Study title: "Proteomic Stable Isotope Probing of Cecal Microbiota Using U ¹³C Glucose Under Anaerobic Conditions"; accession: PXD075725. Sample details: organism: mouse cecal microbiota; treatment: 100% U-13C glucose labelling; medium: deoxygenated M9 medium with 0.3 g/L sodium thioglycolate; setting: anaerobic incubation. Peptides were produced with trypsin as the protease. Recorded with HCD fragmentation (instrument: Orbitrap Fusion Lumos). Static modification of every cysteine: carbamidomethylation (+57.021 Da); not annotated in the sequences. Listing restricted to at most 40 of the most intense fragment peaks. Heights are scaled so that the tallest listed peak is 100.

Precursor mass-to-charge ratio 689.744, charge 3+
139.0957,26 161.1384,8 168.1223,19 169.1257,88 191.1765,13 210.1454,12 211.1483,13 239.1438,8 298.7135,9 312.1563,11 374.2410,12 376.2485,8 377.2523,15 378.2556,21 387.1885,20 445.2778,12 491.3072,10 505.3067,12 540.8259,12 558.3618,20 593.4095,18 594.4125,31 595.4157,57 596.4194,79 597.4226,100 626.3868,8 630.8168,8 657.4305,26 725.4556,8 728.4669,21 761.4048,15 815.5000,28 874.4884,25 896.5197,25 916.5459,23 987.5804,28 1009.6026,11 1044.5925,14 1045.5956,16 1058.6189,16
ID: IGLGSVVVGNIAATSAVIAGAVK 99%
Bonds covered: 12 of 22
Residues the ladder does not order: I1-V7, G9-N10, G20-K23
Identified fragments: 374.2410 y4 | 445.2778 y5 | 558.3618 y6 | 626.3868 b7 | 657.4305 y7 | 725.4556 b8 | 728.4669 y8 | 815.5000 y9 | 896.5197 b10 | 916.5459 y10 | 987.5804 y11 | 1009.6026 b11 | 1058.6189 y12